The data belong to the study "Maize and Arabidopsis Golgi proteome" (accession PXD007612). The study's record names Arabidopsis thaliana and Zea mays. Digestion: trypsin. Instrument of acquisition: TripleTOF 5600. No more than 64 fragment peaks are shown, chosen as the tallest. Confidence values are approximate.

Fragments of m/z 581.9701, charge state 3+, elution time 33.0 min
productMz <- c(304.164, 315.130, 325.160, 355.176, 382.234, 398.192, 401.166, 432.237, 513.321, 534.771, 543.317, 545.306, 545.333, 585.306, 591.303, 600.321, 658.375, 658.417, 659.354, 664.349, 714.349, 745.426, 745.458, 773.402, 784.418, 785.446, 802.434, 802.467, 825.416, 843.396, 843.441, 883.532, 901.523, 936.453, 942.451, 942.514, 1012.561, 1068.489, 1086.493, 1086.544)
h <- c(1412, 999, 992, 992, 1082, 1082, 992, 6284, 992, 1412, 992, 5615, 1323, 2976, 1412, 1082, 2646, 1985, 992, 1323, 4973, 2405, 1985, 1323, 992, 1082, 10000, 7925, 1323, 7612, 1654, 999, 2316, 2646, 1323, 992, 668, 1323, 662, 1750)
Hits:
  KAAQADEEVGSLLQER (0.99)
Mods: none
Elemental formula: C72H122N22O28
Calculated monoisotopic mass: 1742.8799 Da
Intensity explained: 66%
Backbone bonds with an ion: 9 of 15
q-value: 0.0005
Taxon: Zea mays
Precursor neutral mass: 1742.888 Da
Order not fixed by the main ion series: K1-D6, E15-R16
What each peak is: 304.164 = y2+ | 432.237 = y3+ | 545.306 = y4+ | 658.375 = y5+ | 745.426 = y6+ | 802.434 = y7+ | 901.523 = y8+ | 585.306 = b6+ | 714.349 = b7+ | 843.396 = b8+ | 942.451 = b9+ | 1086.493 = b11+ | 600.321 = b12++ | 784.418 = y7-H2O+ | 785.446 = y7-NH3+ | 883.532 = y8-H2O+ | 1012.561 = y9-H2O+ | 664.349 = y12-H2O++ | 1068.489 = b11-H2O+ | 534.771 = b11-H2O++ | 591.303 = b12-H2O++ | 315.130 = int. QAD